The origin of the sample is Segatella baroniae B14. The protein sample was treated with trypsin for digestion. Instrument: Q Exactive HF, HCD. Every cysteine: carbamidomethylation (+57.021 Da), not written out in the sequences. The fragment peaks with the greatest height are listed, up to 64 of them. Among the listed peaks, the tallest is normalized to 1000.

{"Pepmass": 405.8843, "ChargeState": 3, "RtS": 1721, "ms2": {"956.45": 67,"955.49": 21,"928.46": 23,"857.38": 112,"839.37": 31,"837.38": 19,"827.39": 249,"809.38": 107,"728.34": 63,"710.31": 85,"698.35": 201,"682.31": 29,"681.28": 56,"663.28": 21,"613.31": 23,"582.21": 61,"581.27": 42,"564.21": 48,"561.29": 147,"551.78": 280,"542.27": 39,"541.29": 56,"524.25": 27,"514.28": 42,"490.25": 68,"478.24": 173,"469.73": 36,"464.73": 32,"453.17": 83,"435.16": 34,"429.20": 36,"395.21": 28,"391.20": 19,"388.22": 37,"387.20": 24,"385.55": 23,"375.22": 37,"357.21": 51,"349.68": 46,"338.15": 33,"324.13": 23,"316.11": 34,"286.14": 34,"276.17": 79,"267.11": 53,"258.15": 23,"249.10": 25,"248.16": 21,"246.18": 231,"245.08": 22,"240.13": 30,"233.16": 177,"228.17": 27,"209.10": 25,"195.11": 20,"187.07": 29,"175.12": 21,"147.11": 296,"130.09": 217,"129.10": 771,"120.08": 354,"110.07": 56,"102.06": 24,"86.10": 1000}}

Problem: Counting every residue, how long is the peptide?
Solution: The peptide has 10 residues.

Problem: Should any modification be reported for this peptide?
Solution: Nope.

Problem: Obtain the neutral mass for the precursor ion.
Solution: 1214.631 Da, i.e. (m/z − 1.00728) × 3.

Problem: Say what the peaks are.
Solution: immonium L/I = 86.10, y1-H2O+ = 129.10, immonium F = 120.08, y1+ = 147.11, y9++ = 551.78, y7+ = 827.39, y2+ = 246.18, y1-NH3+ = 130.09, y6+ = 698.35, a2+ = 233.16, y8++ = 478.24, y5+ = 561.29, y7-H2O+ = 809.38, EHAD internal = 453.17, FK internal = 276.17, y4+ = 490.25, immonium H = 110.07, EH internal = 267.11, y3-H2O+ = 357.21, y6++ = 349.68, FKEH internal = 542.27, y3+ = 375.22, y8-NH3++ = 469.73, ADE internal = 316.11, EHA internal = 338.15, KE-H2O internal = 240.13, AD internal = 187.07, KEH internal = 395.21, y2-H2O+ = 228.17, HA internal = 209.10, EH-H2O internal = 249.10, immonium E = 102.06, HAD internal = 324.13, KE internal = 258.15, DE internal = 245.08, y8+ = 955.49

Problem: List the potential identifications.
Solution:
#1 IFKEHADEVK 99%